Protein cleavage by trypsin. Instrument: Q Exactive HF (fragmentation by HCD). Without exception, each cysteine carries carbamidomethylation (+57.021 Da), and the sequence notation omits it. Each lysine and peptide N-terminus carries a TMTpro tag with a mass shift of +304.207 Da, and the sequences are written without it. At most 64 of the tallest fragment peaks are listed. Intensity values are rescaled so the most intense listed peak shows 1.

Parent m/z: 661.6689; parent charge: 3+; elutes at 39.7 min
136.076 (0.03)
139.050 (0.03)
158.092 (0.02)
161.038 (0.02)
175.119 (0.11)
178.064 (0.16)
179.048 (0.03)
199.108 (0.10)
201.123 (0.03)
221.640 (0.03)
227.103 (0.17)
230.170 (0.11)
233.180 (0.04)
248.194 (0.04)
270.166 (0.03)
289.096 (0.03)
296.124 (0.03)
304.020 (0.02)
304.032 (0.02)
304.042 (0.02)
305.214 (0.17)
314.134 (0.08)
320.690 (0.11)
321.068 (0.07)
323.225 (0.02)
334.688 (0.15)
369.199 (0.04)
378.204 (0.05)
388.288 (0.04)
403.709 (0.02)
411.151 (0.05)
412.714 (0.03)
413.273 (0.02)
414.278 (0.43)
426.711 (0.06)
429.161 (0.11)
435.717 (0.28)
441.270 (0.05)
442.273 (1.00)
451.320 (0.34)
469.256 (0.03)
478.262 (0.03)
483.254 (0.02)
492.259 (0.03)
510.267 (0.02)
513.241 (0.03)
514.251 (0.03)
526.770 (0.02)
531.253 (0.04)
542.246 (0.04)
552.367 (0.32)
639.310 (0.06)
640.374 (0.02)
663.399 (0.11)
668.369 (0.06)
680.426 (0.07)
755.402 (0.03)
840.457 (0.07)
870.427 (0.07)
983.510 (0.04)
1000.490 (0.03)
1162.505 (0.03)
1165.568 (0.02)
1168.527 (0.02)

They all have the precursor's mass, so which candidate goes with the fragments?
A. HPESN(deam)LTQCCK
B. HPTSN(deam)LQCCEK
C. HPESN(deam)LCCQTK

Answer: C

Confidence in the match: 99%
Fragment matches: 451.320 (y1), 552.367 (y2), 680.426 (y3), 840.457 (y4), 1000.490 (y5), 442.273 (b1), 221.640 (b1++), 270.166 (b2++), 668.369 (b3), 334.688 (b3++), 755.402 (b4), 378.204 (b4++), 870.427 (b5), 435.717 (b5++), 983.510 (b6), 492.259 (b6++), 663.399 (y3-NH3), 369.199 (b4-H2O++), 426.711 (b5-H2O++), 483.254 (b6-H2O++), 414.278 (a1), 640.374 (a3), 199.108 (PE-CO internal), 227.103 (PE internal), 289.096 (CQ internal), 296.124 (PES-H2O internal), 314.134 (PES internal), 321.068 (CC internal), 429.161 (PESN(deam) internal), 542.246 (PESN(deam)L internal), 305.214 (intact tag)